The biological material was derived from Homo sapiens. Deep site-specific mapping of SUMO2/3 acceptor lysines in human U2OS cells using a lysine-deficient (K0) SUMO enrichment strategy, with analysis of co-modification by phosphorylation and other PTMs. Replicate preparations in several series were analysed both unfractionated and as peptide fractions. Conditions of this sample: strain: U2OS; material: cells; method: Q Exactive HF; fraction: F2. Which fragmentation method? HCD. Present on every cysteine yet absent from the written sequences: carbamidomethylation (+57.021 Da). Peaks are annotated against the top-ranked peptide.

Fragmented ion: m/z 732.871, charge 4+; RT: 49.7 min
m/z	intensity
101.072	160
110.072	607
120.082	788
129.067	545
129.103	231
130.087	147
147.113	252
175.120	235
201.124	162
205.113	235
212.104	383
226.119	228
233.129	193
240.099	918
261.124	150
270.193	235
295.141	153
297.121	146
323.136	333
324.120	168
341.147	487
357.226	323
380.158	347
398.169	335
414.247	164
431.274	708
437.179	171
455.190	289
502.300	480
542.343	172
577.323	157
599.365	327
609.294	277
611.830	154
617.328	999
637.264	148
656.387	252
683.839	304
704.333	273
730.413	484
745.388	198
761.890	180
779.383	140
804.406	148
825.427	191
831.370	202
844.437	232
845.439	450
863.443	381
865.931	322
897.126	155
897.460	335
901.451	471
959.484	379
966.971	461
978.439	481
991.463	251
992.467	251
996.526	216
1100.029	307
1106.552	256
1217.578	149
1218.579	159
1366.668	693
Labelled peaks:
147.11  y1
502.30  y4
617.33  y5
730.41  y6
845.44  y7
959.48  y8
1106.55  y9
1366.67  y11
683.84  y11(2+)
865.93  y14(2+)
901.45  y15(2+)
966.97  y16(2+)
825.43  y21(3+)
129.10  y1-18
130.09  y1-17
357.23  internal-RIS
414.25  internal-RISG
637.26  internal-PYFND
101.07  immonium Q
110.07  immonium H
120.08  immonium F
Assignment: [Carbamyl]-DPAKRISGKMALNHPYFNDLDNQIK
Assignment confidence: fairly high
Next best: n/a
Modifications: carbamylation on the N-terminus | Molecular formula: C128H202N38O39S | Intensity explained: 41% | From protein: Cyclin-dependent kinase 1 (CDK1, P06493) | Position in protein: 271-295 | Order not fixed by the main ion series: D1-K4, R5-K9, L12-H14, P15-Y16, N22-I24